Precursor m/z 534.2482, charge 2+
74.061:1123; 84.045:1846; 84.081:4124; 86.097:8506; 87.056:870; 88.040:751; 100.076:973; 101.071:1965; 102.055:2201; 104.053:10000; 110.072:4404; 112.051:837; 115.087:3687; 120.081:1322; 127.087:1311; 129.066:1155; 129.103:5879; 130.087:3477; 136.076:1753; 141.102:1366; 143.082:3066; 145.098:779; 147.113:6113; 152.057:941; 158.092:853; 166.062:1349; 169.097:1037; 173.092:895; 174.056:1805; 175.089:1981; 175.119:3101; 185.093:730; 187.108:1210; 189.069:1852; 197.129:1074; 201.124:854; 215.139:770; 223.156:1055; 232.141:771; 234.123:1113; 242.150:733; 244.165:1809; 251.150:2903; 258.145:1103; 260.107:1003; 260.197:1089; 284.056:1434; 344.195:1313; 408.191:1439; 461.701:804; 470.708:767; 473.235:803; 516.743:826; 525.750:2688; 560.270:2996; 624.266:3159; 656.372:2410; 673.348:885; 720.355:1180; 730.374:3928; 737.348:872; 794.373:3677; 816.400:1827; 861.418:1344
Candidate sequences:
1. AAMGLSEGGM[Oxidation]K | 99%
Modified residues: oxidation on M10
Molecular formula: C42H74N12O16S2
Monoisotopic mass: 1066.4787 Da
Precursor error: +2.9 ppm
Protein's organism: Caenorhabditis elegans
Precursor neutral mass: 1066.482 Da
Fragment annotation: 84.045 [Imm-E-H2O], 84.081 [Imm-K-NH3], 86.097 [Imm-L/I], 102.055 [Imm-E], 104.053 [Imm-M], 115.087 [a2], 129.103 [y1-H2O], 130.087 [y1-NH3], 143.082 [b2], 147.113 [y1], 258.145 [internal GLS], 260.107 [internal AMG], 344.195 [y4-CH4SO], 408.191 [y4], 473.235 [y5-CH4SO], 560.270 [y6-CH4SO], 624.266 [y6], 673.348 [y7-CH4SO], 730.374 [y8-CH4SO], 737.348 [y7], 794.373 [y8], 861.418 [y9-CH4SO]

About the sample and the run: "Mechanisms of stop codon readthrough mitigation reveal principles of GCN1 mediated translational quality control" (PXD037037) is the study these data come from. The study's record names Caenorhabditis elegans and Homo sapiens. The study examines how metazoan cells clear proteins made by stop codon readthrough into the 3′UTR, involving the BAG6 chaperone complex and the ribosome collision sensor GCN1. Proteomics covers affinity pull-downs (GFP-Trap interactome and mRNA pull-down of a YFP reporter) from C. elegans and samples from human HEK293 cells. Digestion of the proteins employed trypsin. Instrument: Q Exactive HF, HCD.